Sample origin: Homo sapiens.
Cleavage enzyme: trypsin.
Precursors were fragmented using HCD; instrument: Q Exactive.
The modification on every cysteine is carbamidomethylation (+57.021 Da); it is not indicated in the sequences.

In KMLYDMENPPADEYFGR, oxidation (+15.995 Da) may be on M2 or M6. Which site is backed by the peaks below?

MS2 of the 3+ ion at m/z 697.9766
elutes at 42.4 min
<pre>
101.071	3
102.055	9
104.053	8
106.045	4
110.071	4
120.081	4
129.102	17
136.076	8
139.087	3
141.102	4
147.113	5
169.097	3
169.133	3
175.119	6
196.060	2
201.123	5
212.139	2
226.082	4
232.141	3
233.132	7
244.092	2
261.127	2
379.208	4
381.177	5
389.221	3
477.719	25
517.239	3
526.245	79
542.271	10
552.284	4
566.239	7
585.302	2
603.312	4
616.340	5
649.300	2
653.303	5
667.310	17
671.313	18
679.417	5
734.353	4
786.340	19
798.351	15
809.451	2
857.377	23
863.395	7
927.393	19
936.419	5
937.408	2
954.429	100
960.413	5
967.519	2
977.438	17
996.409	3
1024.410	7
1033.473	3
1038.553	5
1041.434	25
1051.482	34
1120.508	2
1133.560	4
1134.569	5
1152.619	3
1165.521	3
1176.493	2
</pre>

M2 is the site: KM[Oxidation]LYDMENPPADEYFGR. The ion evidence from b3 at 389.221, b4 at 552.284 and b5 at 667.310 matches a modified M2 and not a modification on M6.

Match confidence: 99%
Fragment ions: 954.429 = y8 | 526.245 = y9++ | 1051.482 = y9 | 1041.434 = b8 | 477.719 = y8++ | 857.377 = y7 | 786.340 = y6 | 927.393 = b7 | 671.313 = y5 | 667.310 = b5 | 977.438 = b8-CH4SO | 798.351 = b6 | 542.271 = y4 | 102.055 = Imm-E | 104.053 = Imm-M | 136.076 = Imm-Y | 1024.410 = b8-NH3 | 863.395 = b7-CH4SO | 233.132 = internal M[Oxidation]L-CO | 175.119 = y1 | 936.419 = y8-H2O | 381.177 = internal PPAD | 653.303 = y5-H2O | 734.353 = b6-CH4SO | 379.208 = y3 | 120.081 = Imm-F | 552.284 = b4 | 141.102 = internal PA-CO | 603.312 = b5-CH4SO | 226.082 = internal EN-H2O | 1165.521 = y10 | 389.221 = b3 | 517.239 = y9-H2O++ | 232.141 = y2 | 1033.473 = y9-H2O | 169.097 = internal PA | 261.127 = internal M[Oxidation]L | 244.092 = internal EN | 649.300 = b5-H2O | 937.408 = y8-NH3 | 212.139 = b2-CH4SO